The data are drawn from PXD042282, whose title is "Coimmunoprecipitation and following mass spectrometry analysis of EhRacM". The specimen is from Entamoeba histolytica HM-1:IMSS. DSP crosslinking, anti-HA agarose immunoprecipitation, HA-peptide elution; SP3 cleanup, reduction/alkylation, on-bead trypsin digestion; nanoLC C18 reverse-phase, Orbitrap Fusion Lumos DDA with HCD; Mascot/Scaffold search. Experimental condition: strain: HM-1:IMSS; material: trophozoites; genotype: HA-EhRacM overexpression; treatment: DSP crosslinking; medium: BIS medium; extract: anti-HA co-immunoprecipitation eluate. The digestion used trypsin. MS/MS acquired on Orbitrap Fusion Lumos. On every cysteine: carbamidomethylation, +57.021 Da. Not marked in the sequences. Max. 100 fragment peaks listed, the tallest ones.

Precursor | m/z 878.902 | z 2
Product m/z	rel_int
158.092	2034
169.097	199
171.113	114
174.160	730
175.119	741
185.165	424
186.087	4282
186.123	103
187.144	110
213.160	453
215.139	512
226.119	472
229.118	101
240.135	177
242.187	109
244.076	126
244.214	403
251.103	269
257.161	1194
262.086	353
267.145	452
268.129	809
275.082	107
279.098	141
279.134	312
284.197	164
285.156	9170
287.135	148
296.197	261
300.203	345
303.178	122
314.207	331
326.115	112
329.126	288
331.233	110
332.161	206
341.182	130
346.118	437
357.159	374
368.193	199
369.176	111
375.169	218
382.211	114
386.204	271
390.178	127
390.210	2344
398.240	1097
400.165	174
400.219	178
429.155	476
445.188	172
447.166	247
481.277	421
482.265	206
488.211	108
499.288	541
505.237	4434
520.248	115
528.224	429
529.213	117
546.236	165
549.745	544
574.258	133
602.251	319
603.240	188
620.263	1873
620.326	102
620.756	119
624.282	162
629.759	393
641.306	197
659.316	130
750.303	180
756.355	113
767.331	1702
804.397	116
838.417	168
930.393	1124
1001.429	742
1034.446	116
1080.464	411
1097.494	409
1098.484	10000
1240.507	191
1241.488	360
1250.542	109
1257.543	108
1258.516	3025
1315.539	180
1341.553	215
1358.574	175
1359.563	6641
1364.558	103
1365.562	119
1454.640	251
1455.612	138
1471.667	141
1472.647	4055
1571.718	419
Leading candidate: NAVITCPAYFN[Deamidated]DSQR
Confidence in the match: confident, 99%
Modifications: deamidation on N11
Formula: C75H113N21O26S
Theoretical neutral mass: 1755.7886 Da
Matched intensity: 87%
Bond coverage: 13 of 14
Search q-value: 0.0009
Measured neutral mass: 1755.789 Da
Stretches of unproven order: N1-A2
Assignments: 158.092 -> a(2), 169.097 -> internal-PA, 171.113 -> internal-AV, 175.119 -> y(1), 185.165 -> internal-VI-CO, 186.087 -> b(2), 187.144 -> internal-IT-CO, 213.160 -> internal-VI, 215.139 -> internal-IT, 244.076 -> internal-TC-H2O, 257.161 -> a(3), 262.086 -> internal-TC, 267.145 -> b(3)-H2O, 268.129 -> b(3)-NH3, 284.197 -> internal-AVI, 285.156 -> b(3), 296.197 -> internal-VIT-H2O, 303.178 -> y(2), 314.207 -> internal-VIT, 329.126 -> internal-CPA, 332.161 -> internal-PAY, 357.159 -> internal-ITC-H2O, 375.169 -> internal-ITC, 390.210 -> y(3), 398.240 -> b(4), 481.277 -> b(5)-H2O, 482.265 -> b(5)-NH3, 488.211 -> y(4)-NH3, 499.288 -> b(5), 505.237 -> y(4), 549.745 -> y(9)++, 602.251 -> y(5)-H2O, 603.240 -> y(5)-NH3, 620.263 -> y(5), 620.756 -> y(10)-H2O++, 629.759 -> y(10)++, 641.306 -> b(6)-H2O, 659.316 -> b(6), 750.303 -> y(6)-NH3, 767.331 -> y(6), 930.393 -> y(7), 1001.429 -> y(8), 1080.464 -> y(9)-H2O, 1098.484 -> y(9), 1240.507 -> y(10)-H2O, 1241.488 -> y(10)-NH3, 1258.516 -> y(10), 1341.553 -> y(11)-H2O, 1359.563 -> y(11), 1455.612 -> y(12)-NH3, 1472.647 -> y(12), 1571.718 -> y(13)